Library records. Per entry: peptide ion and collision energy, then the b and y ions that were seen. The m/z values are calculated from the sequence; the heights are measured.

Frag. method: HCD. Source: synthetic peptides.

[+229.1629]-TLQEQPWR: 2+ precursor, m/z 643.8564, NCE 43
[175.1190,100] [y1+]
[331.2179,71] [b1+]
[361.1983,7] [y2+]
[444.3019,63] [b2+]
[458.2510,33] [y3+]
[572.3605,56] [b3+]
[586.3096,19] [y4+]
[701.4031,42] [b4+]
[715.3522,5] [y5+]
[829.4617,21] [b5+]
[843.4108,5] [y6+]
[956.4948,7] [y7+]

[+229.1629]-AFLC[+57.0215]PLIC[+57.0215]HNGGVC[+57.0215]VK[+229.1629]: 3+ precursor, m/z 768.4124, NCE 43
[301.2073,42] [b1+]
[376.2757,61] [y1+]
[448.2757,83] [b2+]
[475.3441,22] [y2+]
[550.2976,2] [y8++]
[561.3598,84] [b3+]
[635.3748,34] [y3+]
[721.3904,100] [b4+]
[734.4432,6] [y4+]
[791.4647,8] [y5+]
[818.4432,5] [b5+]
[848.4861,16] [y6+]
[928.4808,2] [y14++]
[931.5273,27] [b6+]
[962.5291,9] [y7+]
[1044.6113,6] [b7+]
[1099.5880,2] [y8+]
[1204.6420,2] [b8+]
[1259.6187,1] [y9+]

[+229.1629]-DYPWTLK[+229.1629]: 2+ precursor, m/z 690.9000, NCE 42
[345.1971,100] [b1+]
[376.2757,33] [y1+]
[489.3598,17] [y2+]
[508.2605,26] [b2+]
[590.4075,18] [y3+]
[605.3132,8] [b3+]
[776.4868,5] [y4+]
[791.3926,5] [b4+]
[873.5396,10] [y5+]
[892.4402,3] [b5+]
[1036.6029,2] [y6+]